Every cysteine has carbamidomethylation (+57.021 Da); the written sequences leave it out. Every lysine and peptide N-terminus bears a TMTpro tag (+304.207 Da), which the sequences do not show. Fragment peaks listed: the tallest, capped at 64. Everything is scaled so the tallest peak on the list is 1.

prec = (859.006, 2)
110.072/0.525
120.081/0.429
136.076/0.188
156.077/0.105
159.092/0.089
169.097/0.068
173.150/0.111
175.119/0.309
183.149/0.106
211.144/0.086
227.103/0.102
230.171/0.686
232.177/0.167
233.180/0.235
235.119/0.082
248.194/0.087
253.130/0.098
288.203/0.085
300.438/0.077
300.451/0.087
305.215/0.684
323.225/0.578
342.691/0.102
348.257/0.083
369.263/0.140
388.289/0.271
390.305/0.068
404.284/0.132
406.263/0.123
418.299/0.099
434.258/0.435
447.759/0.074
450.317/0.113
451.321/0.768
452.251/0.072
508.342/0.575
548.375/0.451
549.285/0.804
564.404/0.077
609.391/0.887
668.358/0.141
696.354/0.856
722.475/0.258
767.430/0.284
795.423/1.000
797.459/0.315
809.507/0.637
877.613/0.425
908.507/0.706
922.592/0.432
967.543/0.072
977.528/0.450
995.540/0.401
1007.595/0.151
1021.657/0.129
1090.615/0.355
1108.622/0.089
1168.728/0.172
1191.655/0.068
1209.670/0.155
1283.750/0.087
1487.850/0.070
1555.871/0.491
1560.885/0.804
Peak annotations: 795.423 -> b4+, 609.391 -> y3+, 696.354 -> b3+, 549.285 -> b2+, 451.321 -> y1+, 908.507 -> b5+, 305.215 -> whole tag, 809.507 -> y5+, 508.342 -> y2+, 977.528 -> b6-H2O+, 434.258 -> b1+, 922.592 -> y6+, 120.081 -> Imm-F, 995.540 -> b6+, 1090.615 -> b7-H2O+, 767.430 -> a4+, 722.475 -> y4+, 1168.728 -> y8+, 1209.670 -> b8+, 668.358 -> a3+, 1021.657 -> y7+, 406.263 -> a1+, 1108.622 -> b7+, 1283.750 -> y9+, 967.543 -> a6+, 1191.655 -> b8-H2O+
Call: EDFVLSITGK
P(correct): 99%
Modified residues: only the fixed ones
Matched intensity: 58%
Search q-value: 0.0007
From protein: Nuclear factor 1 C-type (NFIC, P08651)
Protein's organism: Homo sapiens
Order not fixed by the main ion series: none

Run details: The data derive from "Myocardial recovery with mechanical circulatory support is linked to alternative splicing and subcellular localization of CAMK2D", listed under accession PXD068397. Organism(s): Homo sapiens. Digest: trypsin. The data come from Q Exactive HF-X. The peak lists were processed by MaxQuant, which moves fragments of known charge to their 1+ m/z.